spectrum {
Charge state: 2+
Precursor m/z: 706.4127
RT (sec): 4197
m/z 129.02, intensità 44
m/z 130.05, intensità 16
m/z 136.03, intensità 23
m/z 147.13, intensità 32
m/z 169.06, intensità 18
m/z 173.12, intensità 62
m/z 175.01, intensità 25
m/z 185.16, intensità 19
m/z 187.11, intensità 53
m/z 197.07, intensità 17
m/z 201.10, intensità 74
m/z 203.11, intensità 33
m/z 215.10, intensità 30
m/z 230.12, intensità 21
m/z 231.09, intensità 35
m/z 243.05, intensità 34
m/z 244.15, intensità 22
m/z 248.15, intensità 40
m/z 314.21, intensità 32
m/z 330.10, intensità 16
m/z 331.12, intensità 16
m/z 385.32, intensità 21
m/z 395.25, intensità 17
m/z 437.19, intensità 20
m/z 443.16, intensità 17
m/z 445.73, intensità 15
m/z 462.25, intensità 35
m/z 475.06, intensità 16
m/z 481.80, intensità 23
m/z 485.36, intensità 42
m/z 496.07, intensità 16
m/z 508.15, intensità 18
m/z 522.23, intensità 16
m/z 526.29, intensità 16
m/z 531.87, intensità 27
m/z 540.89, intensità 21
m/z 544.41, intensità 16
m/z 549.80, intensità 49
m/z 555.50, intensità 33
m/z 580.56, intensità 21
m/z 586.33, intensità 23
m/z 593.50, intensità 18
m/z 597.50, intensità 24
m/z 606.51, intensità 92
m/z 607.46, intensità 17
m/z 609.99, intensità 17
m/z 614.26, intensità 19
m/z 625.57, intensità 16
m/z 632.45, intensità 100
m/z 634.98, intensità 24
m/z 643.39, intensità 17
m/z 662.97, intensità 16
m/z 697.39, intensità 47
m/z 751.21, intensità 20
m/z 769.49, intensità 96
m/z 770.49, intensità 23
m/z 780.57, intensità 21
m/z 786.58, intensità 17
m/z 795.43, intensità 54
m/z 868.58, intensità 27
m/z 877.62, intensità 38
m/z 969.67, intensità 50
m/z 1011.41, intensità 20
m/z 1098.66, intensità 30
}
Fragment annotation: y6 at 632.45, y7 at 769.49, y11²⁺ at 606.51, b2 at 201.10, a2 at 173.12, y9 at 969.67, y10²⁺ at 549.80, parent-H2O²⁺ at 697.39, y9²⁺ at 485.36, y2 at 248.15, y4 at 462.25, b3 at 314.21, y1 at 147.13, y10 at 1098.66, y8 at 868.58, y7+i at 770.49, y7²⁺ at 385.32, b7 at 780.57, b4 at 443.16, b6 at 643.39, b5 at 544.41, y12²⁺ at 662.97, b5-H2O at 526.29
What it could be:
1) SLLETVHGITLTK, 99%
Monoisotopic mass: 1410.8082 Da
Precursor error: +1.9 ppm
Explained intensity: 50%
Backbone bonds with an ion: 10 of 12
From protein: DNA polymerase III subunit gamma/tau (dnaX, A0ABU5LRI1)
Protein positions: 312-324
Precursor neutral mass: 1410.811 Da
Order taken from the database: G8-I9, T10-L11

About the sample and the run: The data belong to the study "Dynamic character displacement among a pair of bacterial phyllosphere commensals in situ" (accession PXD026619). Species listed for the study: Rhizobium sp. Leaf68 and Sphingomonas sp. Leaf257. The protein sample was treated with trypsin for digestion. Setup: Orbitrap Fusion, HCD. Fragment tolerance: 0.5 m/z.